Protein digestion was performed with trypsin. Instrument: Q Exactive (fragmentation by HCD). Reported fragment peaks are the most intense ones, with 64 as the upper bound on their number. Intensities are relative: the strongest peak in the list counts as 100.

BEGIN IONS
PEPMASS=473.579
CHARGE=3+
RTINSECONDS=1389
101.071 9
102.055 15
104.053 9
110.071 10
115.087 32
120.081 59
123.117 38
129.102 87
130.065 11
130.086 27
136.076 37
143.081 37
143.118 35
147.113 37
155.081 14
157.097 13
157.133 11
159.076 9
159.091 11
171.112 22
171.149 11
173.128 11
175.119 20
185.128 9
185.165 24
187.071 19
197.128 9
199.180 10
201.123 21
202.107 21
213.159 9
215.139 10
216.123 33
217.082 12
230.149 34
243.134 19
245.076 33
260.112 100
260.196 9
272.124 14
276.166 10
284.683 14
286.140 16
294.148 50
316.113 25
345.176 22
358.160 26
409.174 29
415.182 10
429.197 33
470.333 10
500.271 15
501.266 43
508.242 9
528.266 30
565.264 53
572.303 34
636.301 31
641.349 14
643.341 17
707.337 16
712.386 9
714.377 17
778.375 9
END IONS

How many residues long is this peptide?
Its length is 14 residues.

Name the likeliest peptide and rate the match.
VADELIAAAGVDM[Oxidation]K
ID confidence: very strong, 99%

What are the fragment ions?
147.113 = y1, 294.148 = y2, 409.174 = y3, 508.242 = y4, 565.264 = y5, 636.301 = y6, 707.337 = y7, 778.375 = y8, 171.112 = b2, 286.140 = b3, 415.182 = b4, 528.266 = b5, 641.349 = b6, 712.386 = b7, 129.102 = y1-H2O, 130.086 = y1-NH3, 230.149 = y2-CH4SO, 345.176 = y3-CH4SO, 501.266 = y5-CH4SO, 572.303 = y6-CH4SO, 643.341 = y7-CH4SO, 714.377 = y8-CH4SO, 143.118 = a2, 500.271 = a5, 272.124 = int GVD, 316.113 = int ADE, 358.160 = int DEL, 429.197 = int ADEL, 102.055 = immonium E, 104.053 = immonium M

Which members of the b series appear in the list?
b2, b3, b4, b5, b6 and b7.

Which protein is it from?
Pyruvate, phosphate dikinase (GKD85_04120, A0A3R6D8P8, Faecalibacterium prausnitzii), residues 736 to 749; number of other genes with the same peptide: 14.

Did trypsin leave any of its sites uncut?
Zero.